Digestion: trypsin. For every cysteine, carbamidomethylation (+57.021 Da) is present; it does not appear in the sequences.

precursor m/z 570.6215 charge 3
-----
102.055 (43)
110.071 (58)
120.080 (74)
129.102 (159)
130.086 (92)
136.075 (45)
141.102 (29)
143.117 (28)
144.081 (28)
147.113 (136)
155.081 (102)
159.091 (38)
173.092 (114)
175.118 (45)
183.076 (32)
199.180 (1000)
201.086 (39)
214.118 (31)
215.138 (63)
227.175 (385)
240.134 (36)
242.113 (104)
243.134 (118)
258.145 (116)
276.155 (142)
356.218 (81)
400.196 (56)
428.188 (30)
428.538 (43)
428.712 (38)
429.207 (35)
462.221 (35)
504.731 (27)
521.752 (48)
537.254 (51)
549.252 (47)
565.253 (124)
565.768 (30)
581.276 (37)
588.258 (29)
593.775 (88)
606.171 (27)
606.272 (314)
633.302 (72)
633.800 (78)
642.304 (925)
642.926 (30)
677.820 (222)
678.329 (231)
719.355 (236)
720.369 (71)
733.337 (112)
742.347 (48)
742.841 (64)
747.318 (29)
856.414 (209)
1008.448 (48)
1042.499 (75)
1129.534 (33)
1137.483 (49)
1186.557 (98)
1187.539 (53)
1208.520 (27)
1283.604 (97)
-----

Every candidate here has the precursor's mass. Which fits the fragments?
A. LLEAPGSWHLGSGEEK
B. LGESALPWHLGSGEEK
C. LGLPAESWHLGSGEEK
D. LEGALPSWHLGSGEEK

Pick A, LLEAPGSWHLGSGEEK. The matched b and y ions number 19 for A, 10 for B, 11 for C and 12 for D.

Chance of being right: 99%
Ions assigned: 102.055 imm E; 110.071 imm H; 129.102 y(1)-H2O; 130.086 y(1)-NH3; 147.113 y(1); 155.081 internal-PG; 159.091 imm W; 173.092 internal-EA-CO; 183.076 internal-EA-H2O; 199.180 a(2); 201.086 internal-EA; 215.138 internal-LE-CO; 227.175 b(2); 242.113 internal-PGS; 243.134 internal-LE; 258.145 y(2)-H2O; 276.155 y(2); 356.218 b(3); 428.712 y(8)++; 462.221 y(4); 521.752 y(9)++; 549.252 y(5); 565.253 internal-PGSWH; 588.258 y(6)-H2O; 593.775 y(11)++; 606.272 y(6); 633.302 y(12)-H2O++; 633.800 y(12)-NH3++; 642.304 y(12)++; 677.820 y(13)++; 719.355 y(7); 733.337 y(14)-H2O++; 742.347 y(14)++; 742.841 y(14)++ iso1; 856.414 y(8); 1042.499 y(9); 1129.534 y(10); 1186.557 y(11); 1283.604 y(12)